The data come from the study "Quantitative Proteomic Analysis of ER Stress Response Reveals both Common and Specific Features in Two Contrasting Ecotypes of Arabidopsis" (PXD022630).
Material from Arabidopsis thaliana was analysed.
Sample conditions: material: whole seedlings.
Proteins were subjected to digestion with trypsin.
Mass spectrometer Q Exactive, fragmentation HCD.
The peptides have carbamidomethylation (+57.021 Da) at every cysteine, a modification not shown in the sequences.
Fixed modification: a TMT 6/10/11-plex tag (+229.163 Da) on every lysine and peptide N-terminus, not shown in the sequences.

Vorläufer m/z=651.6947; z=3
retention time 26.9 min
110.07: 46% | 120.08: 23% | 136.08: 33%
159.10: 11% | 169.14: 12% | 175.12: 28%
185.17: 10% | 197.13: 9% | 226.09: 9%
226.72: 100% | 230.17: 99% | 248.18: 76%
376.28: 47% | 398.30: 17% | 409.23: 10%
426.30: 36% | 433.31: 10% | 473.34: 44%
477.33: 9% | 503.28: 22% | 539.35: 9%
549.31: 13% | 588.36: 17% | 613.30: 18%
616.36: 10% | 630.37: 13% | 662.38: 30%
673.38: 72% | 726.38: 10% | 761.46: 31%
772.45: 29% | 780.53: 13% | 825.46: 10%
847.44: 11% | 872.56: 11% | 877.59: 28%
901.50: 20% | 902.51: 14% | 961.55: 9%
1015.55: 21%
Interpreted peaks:
110.07	Imm-H
175.12	y1
230.17	whole tag
409.23	y3
503.28	b3
549.31	y5-CH4SO
588.36	a4
613.30	y5
616.36	b4
630.37	precursor-CH4SO^3
662.38	y6-CH4SO
673.38	b5
726.38	y6
761.46	y7-CH4SO
772.45	b6
825.46	y7
901.50	b7
902.51	b7 13C
1015.55	b8
Peptide: SADLGVENIVIGM[Oxidation]PHR - 99%
PTMs: oxidation on M13 | Chemical formula: C81[13C]4H142N23[15N]O26S | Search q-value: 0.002 | Order not shown by the fragments: S1-D3, G12-M13, P14-H15